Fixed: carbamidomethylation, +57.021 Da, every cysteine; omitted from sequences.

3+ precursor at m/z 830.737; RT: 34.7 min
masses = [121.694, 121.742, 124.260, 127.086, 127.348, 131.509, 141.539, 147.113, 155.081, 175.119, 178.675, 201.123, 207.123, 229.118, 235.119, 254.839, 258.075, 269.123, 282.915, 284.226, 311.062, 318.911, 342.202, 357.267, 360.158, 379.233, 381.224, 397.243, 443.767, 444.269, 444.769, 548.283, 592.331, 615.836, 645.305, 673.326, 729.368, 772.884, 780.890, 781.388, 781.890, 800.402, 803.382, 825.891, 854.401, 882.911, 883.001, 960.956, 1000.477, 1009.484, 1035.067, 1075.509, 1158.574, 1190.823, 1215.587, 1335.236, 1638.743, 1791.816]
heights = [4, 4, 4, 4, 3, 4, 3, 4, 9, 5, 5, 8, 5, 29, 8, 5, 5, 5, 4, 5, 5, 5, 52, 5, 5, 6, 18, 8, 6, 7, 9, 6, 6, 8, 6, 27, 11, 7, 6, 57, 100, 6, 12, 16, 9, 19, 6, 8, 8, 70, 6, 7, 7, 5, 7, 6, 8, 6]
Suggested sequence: LDLMPGVGGPGSGHGPNFAYGGAPHK
ID confidence: 0.99
Alternative assignments: none found
PTMs: none
Calculated monoisotopic mass: 2489.1910 Da
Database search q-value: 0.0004
Precursor neutral mass: 2489.189 Da
What each peak is: 147.113: y1, 381.224: y3, 729.368: y7, 800.402: y8, 1158.574: y11, 1215.587: y12, 825.891: y17^2+, 854.401: y18^2+, 882.911: y19^2+, 960.956: y21^2+, 1009.484: y22^2+, 229.118: b2, 342.202: b3, 1000.477: y22-H2O^2+, 201.123: a2, 269.123: GPN internal, 360.158: DLM internal

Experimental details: Enzyme used for proteolysis: trypsin. Tandem mass spectra were obtained on Orbitrap Fusion.